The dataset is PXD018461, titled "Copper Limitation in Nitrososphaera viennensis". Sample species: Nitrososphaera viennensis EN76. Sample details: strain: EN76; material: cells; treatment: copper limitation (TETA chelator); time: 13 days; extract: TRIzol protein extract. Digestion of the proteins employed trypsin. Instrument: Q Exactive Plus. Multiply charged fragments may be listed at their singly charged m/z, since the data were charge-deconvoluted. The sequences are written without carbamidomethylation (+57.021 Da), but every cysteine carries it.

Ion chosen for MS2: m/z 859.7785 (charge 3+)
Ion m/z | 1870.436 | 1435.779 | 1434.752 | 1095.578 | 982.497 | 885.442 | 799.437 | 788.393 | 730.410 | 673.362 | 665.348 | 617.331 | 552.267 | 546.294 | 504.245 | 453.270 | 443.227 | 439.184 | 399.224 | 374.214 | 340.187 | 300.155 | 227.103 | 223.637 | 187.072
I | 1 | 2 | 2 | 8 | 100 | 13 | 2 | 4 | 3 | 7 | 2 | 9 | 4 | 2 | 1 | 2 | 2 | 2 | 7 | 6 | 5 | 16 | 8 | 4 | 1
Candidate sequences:
#1 DAIVFALSNPDPEILPPDALDAGAR [99%]
Formula: C115H181N29O38
Theoretical neutral mass: 2576.3122 Da
Share of listed intensity explained: 96%
Cleavages seen: 13 of 24
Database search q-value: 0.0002
From protein: NAD(P)-dependent malic enzyme (ytsJ, A0A060HL99)
Species: Nitrososphaera viennensis
Precursor neutral mass: 2576.314 Da
Marked peaks:
- b2, 187.072
- PE internal, 227.103
- b3, 300.155
- PEI internal, 340.187
- y4, 374.214
- b4, 399.224
- PDPE internal, 439.184
- y9++, 443.227
- PEIL internal, 453.270
- b5, 546.294
- PDPEI internal, 552.267
- b6, 617.331
- PDPEIL internal, 665.348
- y7, 673.362
- b7, 730.410
- y8, 788.393
- b8-H2O, 799.437
- y9, 885.442
- y10, 982.497
- y11, 1095.578
- y14, 1434.752